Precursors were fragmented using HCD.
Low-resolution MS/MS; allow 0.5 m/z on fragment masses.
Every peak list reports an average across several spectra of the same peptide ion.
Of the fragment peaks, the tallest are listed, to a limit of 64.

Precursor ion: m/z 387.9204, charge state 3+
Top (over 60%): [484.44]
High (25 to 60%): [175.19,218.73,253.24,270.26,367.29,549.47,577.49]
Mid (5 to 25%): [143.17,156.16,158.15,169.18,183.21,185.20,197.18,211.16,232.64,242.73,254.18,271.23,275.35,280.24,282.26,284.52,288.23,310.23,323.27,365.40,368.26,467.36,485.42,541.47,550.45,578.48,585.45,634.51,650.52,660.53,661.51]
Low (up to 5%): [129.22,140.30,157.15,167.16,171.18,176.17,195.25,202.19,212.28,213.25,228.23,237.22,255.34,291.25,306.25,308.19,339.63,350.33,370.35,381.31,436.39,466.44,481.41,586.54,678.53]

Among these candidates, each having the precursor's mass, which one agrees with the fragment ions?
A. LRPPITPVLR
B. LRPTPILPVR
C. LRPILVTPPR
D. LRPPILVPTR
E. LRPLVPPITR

Best fit: A

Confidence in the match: very strong
What each peak is: y1-NH3 (158.15); y1 (175.19); y4++ (242.73); b2-NH3 (253.24); b2 (270.26); b5-H2O++ (280.24); y2 (288.23); b3 (367.29); b3 isotope (368.26); y3-NH3 (370.35); y4-NH3 (467.36); y4 (484.44); y4 isotope (485.42); b5 (577.49); b5 isotope (578.48); y5 (585.45); y5 isotope (586.54); b6-H2O (660.53); b6 (678.53)